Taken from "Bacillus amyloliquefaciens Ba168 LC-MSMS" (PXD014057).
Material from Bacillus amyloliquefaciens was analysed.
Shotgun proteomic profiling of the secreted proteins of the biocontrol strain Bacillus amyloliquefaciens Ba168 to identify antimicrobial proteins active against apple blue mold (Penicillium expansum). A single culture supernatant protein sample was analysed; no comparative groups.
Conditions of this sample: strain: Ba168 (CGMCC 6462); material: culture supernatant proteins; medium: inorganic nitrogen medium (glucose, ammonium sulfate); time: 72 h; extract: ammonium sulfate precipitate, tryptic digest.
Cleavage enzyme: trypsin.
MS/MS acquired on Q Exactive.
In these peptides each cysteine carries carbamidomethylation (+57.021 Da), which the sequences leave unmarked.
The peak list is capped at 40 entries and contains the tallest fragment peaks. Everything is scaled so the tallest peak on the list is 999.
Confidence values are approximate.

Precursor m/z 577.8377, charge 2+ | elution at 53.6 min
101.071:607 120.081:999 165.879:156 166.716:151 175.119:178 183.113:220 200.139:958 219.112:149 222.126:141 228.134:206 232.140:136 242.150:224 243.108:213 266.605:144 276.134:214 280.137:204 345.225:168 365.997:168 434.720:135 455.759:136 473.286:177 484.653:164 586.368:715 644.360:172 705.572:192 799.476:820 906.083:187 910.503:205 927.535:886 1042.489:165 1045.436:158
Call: NLQNVLQLGR (99%)
Elemental formula: C49H87N17O15 | Calculated monoisotopic mass: 1153.6568 Da | Cleavages seen: 7 of 9 | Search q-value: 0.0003 | Taxon: Bacillus amyloliquefaciens | Residues whose order the peaks leave open: N1-L2, N4-V5
What each peak is:
101.071 607 Imm-Q
120.081 999 unassigned
165.879 156 unassigned
166.716 151 unassigned
175.119 178 y1
183.113 220 unassigned
200.139 958 a2
219.112 149 unassigned
222.126 141 unassigned
228.134 206 b2
232.140 136 y2
242.150 224 int LQ
243.108 213 int QN
266.605 144 unassigned
276.134 214 unassigned
280.137 204 unassigned
345.225 168 y3
365.997 168 unassigned
434.720 135 unassigned
455.759 136 y8-NH3++
473.286 177 y4
484.653 164 unassigned
586.368 715 y5
644.360 172 unassigned
705.572 192 unassigned
799.476 820 y7
906.083 187 unassigned
910.503 205 y8-NH3
927.535 886 y8
1042.489 165 unassigned
1045.436 158 unassigned